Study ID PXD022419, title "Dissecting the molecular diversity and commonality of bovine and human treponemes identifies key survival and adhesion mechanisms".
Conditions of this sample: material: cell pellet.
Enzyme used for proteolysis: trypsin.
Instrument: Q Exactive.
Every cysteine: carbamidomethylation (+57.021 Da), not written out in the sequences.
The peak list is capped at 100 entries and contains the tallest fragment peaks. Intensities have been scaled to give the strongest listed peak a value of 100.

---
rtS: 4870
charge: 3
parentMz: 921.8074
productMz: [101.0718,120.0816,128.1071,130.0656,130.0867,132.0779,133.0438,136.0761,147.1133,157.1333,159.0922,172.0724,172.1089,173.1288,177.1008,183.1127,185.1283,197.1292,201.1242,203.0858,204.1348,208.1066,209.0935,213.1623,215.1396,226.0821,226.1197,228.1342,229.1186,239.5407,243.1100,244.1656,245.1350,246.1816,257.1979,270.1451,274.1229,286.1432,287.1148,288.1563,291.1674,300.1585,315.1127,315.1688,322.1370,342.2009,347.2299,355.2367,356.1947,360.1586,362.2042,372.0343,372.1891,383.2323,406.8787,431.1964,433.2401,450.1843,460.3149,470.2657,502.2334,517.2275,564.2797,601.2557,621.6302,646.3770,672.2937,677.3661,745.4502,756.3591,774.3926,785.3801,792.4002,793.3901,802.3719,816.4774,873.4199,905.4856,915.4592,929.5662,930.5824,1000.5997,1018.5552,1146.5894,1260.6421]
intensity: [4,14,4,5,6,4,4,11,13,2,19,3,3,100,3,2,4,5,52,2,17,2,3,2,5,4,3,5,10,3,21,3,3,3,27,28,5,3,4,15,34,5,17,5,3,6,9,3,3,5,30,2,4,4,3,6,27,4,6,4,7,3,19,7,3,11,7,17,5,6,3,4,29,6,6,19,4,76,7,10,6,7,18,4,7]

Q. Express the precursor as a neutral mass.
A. The neutral mass is 2762.400 Da, from (m/z − 1.00728) × 3.

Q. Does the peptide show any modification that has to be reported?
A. No, none.

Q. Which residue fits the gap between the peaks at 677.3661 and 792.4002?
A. The gap amounts to 115.0341; the matching residue is aspartate (D) at residue mass 115.0269.

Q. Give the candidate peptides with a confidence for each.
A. SISLNGFAGNKDDALNQIIDLMAASGK
Reliability: 99%

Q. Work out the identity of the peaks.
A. 101.07 = Imm-Q, 120.08 = Imm-F, 130.09 = y1-NH3, 147.11 = y1, 157.13 = int AL-CO, 172.07 = int NG, 173.13 = a2, 183.11 = b2-H2O, 185.13 = int AL, 201.12 = b2, 203.09 = int MA, 204.13 = y2, 228.13 = int LN, 229.12 = int ID, 243.11 = int NQ, 270.15 = b3-H2O, 274.12 = int MAA, 288.16 = b3, 291.17 = y3, 300.16 = int DAL, 315.17 = int SLN, 342.20 = int IID, 355.24 = int QII, 356.19 = int LNQ, 360.16 = int DLM, 362.20 = y4, 372.19 = int SLNG, 383.23 = b4-H2O, 431.20 = int DLMA, 433.24 = y5, 470.27 = int QIID, 564.28 = y6, 677.37 = y7, 774.39 = y8-H2O, 792.40 = y8, 873.42 = b17^2, 905.49 = y9, 1018.56 = y10

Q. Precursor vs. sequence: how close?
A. Calculated m/z 921.8042 implies an error of +3.4 ppm.

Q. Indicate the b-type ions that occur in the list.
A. b2, b3 and b17.